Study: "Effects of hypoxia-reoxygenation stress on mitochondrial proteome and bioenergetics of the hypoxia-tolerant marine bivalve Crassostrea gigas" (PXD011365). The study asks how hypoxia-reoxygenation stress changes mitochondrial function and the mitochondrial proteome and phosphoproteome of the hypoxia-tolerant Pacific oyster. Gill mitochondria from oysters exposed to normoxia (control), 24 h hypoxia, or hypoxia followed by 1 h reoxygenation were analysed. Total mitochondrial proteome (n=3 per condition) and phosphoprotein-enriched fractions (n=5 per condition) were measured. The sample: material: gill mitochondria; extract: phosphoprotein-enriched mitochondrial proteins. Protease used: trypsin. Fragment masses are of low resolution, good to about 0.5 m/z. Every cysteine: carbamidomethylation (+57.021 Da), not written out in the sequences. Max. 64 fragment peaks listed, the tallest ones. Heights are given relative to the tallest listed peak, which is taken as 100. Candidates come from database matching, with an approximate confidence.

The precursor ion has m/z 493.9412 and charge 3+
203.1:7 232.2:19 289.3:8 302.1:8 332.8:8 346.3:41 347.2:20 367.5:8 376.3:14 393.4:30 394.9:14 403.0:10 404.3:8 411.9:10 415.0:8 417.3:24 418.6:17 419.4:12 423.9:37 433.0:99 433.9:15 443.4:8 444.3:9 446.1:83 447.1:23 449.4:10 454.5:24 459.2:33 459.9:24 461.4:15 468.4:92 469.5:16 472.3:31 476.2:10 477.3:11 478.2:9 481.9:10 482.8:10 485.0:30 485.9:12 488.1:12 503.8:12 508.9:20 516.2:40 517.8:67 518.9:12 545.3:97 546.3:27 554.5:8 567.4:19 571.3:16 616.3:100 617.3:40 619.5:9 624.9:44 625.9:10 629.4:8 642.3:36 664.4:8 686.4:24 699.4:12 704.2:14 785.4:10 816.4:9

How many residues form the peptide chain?
Residues: 14.

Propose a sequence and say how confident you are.
HKAPVMSIAVVDGR
Match confidence: 0.99
Alternative assignments: none

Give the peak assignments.
y2 232.2; b6^2 332.8; b7^2 376.3; b4-NH3 or b12^3 417.3; b8-H2O^2 423.9; b8^2 433.0; y4 446.1; y4 M+1 447.1; b9^2 468.4; p-H2O^3 488.1; b10-H2O^2 508.9; b10^2 517.8; y5 545.3; y5 M+1 546.3; b11^2 567.4; y6 616.3; y6 M+1 617.3; b12^2 624.9; b6 664.4; y8 816.4